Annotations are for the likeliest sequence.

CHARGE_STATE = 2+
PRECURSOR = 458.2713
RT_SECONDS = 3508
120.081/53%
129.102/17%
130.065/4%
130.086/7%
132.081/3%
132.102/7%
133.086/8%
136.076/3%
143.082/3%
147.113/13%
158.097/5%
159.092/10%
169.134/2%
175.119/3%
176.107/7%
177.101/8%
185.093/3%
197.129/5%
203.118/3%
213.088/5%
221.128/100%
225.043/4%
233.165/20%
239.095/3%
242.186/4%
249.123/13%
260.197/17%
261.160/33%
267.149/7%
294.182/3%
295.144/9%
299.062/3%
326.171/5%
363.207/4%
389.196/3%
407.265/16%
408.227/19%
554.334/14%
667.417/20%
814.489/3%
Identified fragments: a2 = 221.13; immonium F = 120.08; internal-FL = 261.16; internal-FL-CO = 233.17; y5 = 667.42; internal-FLF = 408.23; y2 = 260.20; y1-H2O = 129.10; y3 = 407.27; y4 = 554.33; y1 = 147.11; b2 = 249.12; internal-FF = 295.14; internal-FF-CO = 267.15; y1-NH3 = 130.09; y2-H2O = 242.19; y6 = 814.49
Interpretation: TFLFFLK (0.99)
Modifications: none; Theoretical neutral mass: 914.5266 Da; Precursor mass error: +1.6 ppm; Matched intensity: 78%; Protein: Chloride channel protein ClC-Kb (Clcnkb, Q9WUB6); Organism: Mus musculus; Stretches of unproven order: none

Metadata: The origin of the sample is Mus musculus. Experimental condition: material: kidney mitochondrial membranes; genotype: wild type; health: healthy; time: age 4-5 weeks. Cleavage enzyme: trypsin. Fragmentation was carried out by HCD, with Q Exactive HF as the instrument.